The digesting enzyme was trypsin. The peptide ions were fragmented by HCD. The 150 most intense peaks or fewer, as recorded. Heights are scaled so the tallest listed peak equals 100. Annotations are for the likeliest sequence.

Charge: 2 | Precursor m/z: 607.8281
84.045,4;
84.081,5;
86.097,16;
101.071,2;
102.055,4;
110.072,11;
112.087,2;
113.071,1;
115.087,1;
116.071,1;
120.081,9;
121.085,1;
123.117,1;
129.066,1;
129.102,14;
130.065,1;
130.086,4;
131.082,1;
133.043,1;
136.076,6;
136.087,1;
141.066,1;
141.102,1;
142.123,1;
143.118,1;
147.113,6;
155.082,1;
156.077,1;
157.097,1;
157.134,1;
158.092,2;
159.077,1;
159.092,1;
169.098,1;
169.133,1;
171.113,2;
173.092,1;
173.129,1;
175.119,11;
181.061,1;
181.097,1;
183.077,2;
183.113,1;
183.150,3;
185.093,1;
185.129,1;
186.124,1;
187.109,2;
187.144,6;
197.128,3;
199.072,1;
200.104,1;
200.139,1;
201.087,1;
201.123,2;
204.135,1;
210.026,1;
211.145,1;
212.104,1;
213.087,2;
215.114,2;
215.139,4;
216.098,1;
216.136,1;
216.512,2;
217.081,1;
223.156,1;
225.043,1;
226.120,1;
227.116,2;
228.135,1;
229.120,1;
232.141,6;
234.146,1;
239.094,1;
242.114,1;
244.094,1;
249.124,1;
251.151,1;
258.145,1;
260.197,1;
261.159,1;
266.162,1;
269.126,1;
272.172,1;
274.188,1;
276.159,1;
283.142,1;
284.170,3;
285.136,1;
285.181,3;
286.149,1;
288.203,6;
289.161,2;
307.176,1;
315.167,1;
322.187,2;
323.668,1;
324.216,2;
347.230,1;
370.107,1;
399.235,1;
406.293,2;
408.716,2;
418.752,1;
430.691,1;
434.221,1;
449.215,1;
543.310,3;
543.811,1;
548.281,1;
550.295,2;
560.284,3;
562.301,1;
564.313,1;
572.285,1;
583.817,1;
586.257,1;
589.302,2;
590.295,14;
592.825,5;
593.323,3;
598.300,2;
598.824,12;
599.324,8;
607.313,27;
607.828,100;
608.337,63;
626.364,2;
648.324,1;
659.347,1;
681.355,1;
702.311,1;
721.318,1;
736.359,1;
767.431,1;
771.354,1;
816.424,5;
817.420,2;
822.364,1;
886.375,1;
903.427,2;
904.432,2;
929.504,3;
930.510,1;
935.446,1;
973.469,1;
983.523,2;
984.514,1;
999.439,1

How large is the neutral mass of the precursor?
The calculation (m/z − 1.00728) × 2 returns 1213.642 Da.

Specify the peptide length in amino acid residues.
Residues: 11.

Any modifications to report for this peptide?
Yes, it bears acetylation on the N-terminus.

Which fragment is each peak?
ion	m/z
y1	175.12
y2	232.14
y6	648.32
y8	816.42
y8^2	408.72
y9	929.50
y10^2	543.31
b2	286.15
b3	399.24
b5^2	284.17
b7	767.43
b9	983.52
y1-NH3	158.09
y2-NH3	215.11
b2-NH3	269.13
b5-NH3	550.30
a1	102.06
parent-H2O^2	598.82
parent^2	607.83
imm. E-H2O	84.05
imm. L/I	86.10
imm. R-NH3	112.09
y10^2 iso1	543.81
parent-H2O^2 iso1	599.32
y8 iso1	817.42
y9 iso1	930.51

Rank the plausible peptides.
{"[+42.0106]-SRLPASLSEGR": 0.85}

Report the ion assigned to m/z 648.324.
Assignment for m/z 648.324: y6, i.e. the last 6 residues (SLSEGR), charge 1+.

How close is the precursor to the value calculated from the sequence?
Theoretical m/z = 607.8280, thus error = +0.1 ppm.

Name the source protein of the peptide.
Mucin-2 (Fcgbp, E9Q9C6), residues 141 to 151.

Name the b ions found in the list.
b2, b3, b5, b7 and b9.